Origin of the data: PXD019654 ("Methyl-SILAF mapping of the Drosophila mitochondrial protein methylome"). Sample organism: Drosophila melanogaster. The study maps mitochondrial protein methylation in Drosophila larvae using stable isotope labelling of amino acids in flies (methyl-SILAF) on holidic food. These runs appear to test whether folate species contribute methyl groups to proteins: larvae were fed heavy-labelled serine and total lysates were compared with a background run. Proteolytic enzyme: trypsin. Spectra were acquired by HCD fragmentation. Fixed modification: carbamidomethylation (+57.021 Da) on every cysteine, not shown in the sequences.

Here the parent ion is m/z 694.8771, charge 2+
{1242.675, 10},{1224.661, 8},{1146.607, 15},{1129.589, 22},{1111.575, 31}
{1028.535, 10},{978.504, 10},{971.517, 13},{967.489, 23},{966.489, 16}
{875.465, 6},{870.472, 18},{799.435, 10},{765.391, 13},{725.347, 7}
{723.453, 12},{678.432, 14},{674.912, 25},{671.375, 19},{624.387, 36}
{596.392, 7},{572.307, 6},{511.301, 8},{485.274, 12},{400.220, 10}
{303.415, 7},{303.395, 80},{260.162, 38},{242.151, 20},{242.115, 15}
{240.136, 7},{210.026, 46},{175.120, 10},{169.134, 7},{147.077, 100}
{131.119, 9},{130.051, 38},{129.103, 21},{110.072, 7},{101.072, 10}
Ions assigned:
mz,ion
147.077,y1
260.162,y2
485.274,b4
572.307,b5
671.375,b6
799.435,b7
400.220,b7^2
870.472,b8
971.517,b9
1028.535,b10
1129.589,b11
1242.675,b12
130.051,y1-17
242.151,y2-18
240.136,b2-17
1111.575,b11-18
1224.661,b12-18
101.072,imm Q
Leading candidate: KQLDSVQATGTIQ
Estimated confidence: 0.99
Competing matches: -
Molecular formula: C58H101N17O22
Monoisotopic mass: 1387.7307 Da
Mass error: +6.4 ppm
Matched intensity: 49%
Bond coverage: 9 of 12
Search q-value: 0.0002
Neutral mass: 1387.740 Da